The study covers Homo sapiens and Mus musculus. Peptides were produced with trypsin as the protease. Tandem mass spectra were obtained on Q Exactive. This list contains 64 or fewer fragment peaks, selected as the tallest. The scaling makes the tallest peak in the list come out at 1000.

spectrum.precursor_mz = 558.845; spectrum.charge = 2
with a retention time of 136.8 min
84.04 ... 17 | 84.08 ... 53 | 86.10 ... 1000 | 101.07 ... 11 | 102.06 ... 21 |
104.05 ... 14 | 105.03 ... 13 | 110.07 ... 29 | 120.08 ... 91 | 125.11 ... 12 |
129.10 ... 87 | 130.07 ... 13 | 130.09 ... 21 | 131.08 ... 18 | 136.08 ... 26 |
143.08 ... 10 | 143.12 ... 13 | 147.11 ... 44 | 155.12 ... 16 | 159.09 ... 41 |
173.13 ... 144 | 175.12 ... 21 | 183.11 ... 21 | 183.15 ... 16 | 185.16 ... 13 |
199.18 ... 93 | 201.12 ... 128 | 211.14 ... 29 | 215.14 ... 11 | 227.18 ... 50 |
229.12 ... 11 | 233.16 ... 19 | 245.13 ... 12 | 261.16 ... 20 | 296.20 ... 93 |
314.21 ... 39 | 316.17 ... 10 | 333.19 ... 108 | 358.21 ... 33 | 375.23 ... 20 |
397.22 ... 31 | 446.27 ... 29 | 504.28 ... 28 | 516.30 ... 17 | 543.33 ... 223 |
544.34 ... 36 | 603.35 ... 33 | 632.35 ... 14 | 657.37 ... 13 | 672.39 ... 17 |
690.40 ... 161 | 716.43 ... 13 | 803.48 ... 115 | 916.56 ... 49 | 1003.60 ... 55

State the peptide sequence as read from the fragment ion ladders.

The precursor is at m/z 558.845, its charge is 2+, and its neutral mass is 1115.675 Da.

y series (read from the C-terminus; start 19.018, water plus a proton):
y1 147.11: +128.09 = K
y2 333.19: +186.08 = W
y3 446.27: +113.08 = L/I
y4 543.33: +97.06 = P
y5 690.40: +147.07 = F
y6 803.48: +113.08 = L/I
y7 916.56: +113.08 = L/I
y8 1003.60: +87.04 = S
MH+ - last y ion: 113.08 = L/I

With a proton (1.007) as the starting point, the b ladder from the N-terminus reads:
b2 201.12: +200.11 = a gap (could be L/I + S, or T + V, in either order)
b3 314.21: +113.09 = L/I

The peptide that matches is LSIIFPLWK, with a calculated mass of 1115.674 Da. The steps do not tell L from I, so the letters chosen there are not shown by the ladders.

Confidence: 99%
Peak annotations: 86.10 Imm-L/I, 543.33 y_4, 690.40 y_5, 173.13 a_2, 201.12 b_2, 803.48 y_6, 333.19 y_2, 199.18 int II-CO, 296.20 b_3-H2O, 120.08 Imm-F, 129.10 y_1-H2O, 1003.60 y_8, 84.08 Imm-K-NH3, 227.18 int II, 916.56 y_7, 147.11 y_1, 159.09 Imm-W, 314.21 b_3, 358.21 int IFP, 397.22 int PLW, 446.27 y_3, 211.14 int PL, 183.11 b_2-H2O, 130.09 y_1-NH3, 261.16 int IF, 233.16 int IF-CO, 183.15 int PL-CO, 245.13 int FP, 316.17 y_2-NH3